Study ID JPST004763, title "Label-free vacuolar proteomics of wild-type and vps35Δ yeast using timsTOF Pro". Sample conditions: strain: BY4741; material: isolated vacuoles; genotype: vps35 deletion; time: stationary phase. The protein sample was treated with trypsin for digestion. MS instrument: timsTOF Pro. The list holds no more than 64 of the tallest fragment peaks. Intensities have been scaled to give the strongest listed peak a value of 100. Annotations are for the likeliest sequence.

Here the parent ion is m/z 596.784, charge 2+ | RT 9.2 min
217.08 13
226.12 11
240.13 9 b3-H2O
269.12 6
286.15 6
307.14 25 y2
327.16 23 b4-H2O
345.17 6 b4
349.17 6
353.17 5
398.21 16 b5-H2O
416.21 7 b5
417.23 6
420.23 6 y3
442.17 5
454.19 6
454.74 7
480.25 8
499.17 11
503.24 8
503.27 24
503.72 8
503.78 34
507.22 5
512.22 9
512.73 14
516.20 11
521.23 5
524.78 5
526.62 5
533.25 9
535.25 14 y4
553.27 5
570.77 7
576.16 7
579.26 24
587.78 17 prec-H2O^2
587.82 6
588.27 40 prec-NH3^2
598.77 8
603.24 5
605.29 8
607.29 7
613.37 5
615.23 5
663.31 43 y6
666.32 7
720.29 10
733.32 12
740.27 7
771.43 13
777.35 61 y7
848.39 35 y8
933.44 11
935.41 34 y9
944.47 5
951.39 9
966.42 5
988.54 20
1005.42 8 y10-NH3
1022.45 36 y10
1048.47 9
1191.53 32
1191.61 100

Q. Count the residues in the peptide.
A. Length: 12 residues.

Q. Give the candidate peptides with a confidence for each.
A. GLSSANGADIC[Carbamidomethyl]K (prob. 99%)

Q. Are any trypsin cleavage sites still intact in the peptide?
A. No site was missed.